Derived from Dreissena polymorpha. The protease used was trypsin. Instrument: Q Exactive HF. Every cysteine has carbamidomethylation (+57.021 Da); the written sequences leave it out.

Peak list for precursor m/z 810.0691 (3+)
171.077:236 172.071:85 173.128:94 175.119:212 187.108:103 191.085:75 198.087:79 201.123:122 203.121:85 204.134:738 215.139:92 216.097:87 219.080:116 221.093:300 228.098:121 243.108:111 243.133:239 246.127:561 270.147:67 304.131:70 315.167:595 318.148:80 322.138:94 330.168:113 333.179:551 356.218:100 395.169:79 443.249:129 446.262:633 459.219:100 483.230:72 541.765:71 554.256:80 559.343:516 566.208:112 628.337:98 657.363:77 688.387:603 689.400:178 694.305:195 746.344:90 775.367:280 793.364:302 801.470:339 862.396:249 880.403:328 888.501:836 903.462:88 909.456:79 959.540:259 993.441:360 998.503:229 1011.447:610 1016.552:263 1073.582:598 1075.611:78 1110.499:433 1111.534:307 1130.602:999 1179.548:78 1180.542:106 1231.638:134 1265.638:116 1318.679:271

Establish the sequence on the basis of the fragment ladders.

Precursor record: m/z 810.0691 | charge 3+ | neutral mass 2427.185 Da.

y series, reading in from the C-terminus, initial value water plus a proton (19.018):
y2 204.134: +185.116 = maybe G + K; order not shown
y3 333.179: +129.045 = E
y4 446.262: +113.083 = L/I
y5 559.343: +113.081 = L/I
y6 688.387: +129.044 = E
y7 801.470: +113.083 = L/I
y8 888.501: +87.031 = S
y9 959.540: +71.039 = A
y10 1016.552: +57.012 = G
y11 1073.582: +57.030 = G
y12 1130.602: +57.020 = G
y13 1231.638: +101.036 = T
y14 1318.679: +87.041 = S
Last y -> MH+ (whole peptide): 1109.51 = a gap that this step does not resolve

We read the b series from the N-terminus, starting from a proton (1.007):
b2 221.093: +220.086 = maybe G + Y; order not shown
b3 322.138: +101.045 = T
b5 566.208: +244.070 = maybe D + E, or M(+15.99) + P; order not shown
b6 694.305: +128.097 = K
b7 793.364: +99.059 = V
b8 880.403: +87.039 = S
b9 1011.447: +131.044 = M
b10 1110.499: +99.052 = V

These singly charged ions give only part of the sequence: [gap 220.086]T[gap 244.070]KVSMVSTGGGASLELLE[gap 185.116]. Any L could be I.

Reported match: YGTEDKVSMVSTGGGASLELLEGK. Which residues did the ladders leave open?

Gap 220.086 -> YG (220.085)
Gap 244.070 -> ED (244.070)
Gap 185.116 -> GK (185.116)
The whole peptide comes to 2427.184 Da, against 2427.185 measured.

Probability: 0.99
Peak assignments: 1130.602 = y12 | 888.501 = y8 | 204.134 = y2 | 446.262 = y4 | 1011.447 = b9 | 688.387 = y6 | 1073.582 = y11 | 315.167 = y3-18 | 333.179 = y3 | 559.343 = y5 | 1110.499 = b10 | 993.441 = b9-18 | 801.470 = y7 | 880.403 = b8 | 793.364 = b7 | 221.093 = b2 | 775.367 = b7-18 | 1318.679 = y14 | 1016.552 = y10 | 959.540 = y9 | 862.396 = b8-18 | 243.133 = internal-LE | 694.305 = b6 | 1231.638 = y13 | 443.249 = internal-SLEL | 201.123 = internal-SL | 219.080 = internal-SM | 330.168 = internal-SLE | 566.208 = b5 | 243.108 = internal-GGGA | 1180.542 = b11-18 13C | 187.108 = y2-17 | 356.218 = internal-LEL | 173.128 = internal-SL-28 | 322.138 = b3 | 215.139 = internal-LE-28 | 216.097 = internal-TGG | 172.071 = internal-GGG | 318.148 = internal-VSM | 198.087 = internal-TGG-18 | 1179.548 = b11-18 | 191.085 = internal-SM-28 | 304.131 = b3-18